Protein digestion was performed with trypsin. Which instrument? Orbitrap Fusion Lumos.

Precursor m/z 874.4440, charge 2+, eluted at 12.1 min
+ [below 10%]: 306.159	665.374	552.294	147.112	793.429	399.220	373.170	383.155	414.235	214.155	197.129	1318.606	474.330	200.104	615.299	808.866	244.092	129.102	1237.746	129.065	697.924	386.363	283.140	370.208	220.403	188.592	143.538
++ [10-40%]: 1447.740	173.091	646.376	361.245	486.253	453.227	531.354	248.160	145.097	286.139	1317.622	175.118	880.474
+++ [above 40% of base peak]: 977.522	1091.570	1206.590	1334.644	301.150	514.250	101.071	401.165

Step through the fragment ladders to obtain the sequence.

The precursor ion (m/z 874.4440, charge 2+) has a neutral mass of 1746.873 Da.

The y series is read from the C-terminus and starts from water plus a proton (19.018):
y1 175.118: +156.100 = R
y2 306.159: +131.041 = M
y3 453.227: +147.068 = F
y4 552.294: +99.067 = V
y5 665.374: +113.080 = L/I
y6 793.429: +128.055 = Q
y7 880.474: +87.045 = S
y8 977.522: +97.048 = P
y9 1091.570: +114.048 = N
y10 1206.590: +115.020 = D
y11 1334.644: +128.054 = Q
y12 1447.740: +113.096 = L/I
Last y ion to whole peptide (MH+): 300.14 = a gap that could be H + Y, or N + W

We read the b series from the N-terminus, starting from a proton (1.007):
b2 173.091: +172.084 = a gap that could be A + T
b3 301.150: +128.059 = Q
b4 414.235: +113.085 = L/I

Partial sequence: [172.084]QLQDNPSQLVFMR. Any L could be I.

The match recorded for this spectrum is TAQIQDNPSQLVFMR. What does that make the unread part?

- TA: calculated 172.085, observed 172.084
Peptide mass: 1746.872 Da (calculated).

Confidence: very high, 99%
Peaks accounted for: y8 977.522, y9 1091.570, y10 1206.590, y11 1334.644, b3 301.150, imm Q 101.071, y12 1447.740, b2 173.091, y3 453.227, a2 145.097, y11-17 1317.622, y1 175.118, y7 880.474, y2 306.159, y5 665.374, y4 552.294, y6 793.429, b4 414.235, internal-AQ 200.104, internal-QD 244.092, b3-18 283.140, internal-QIQ 370.208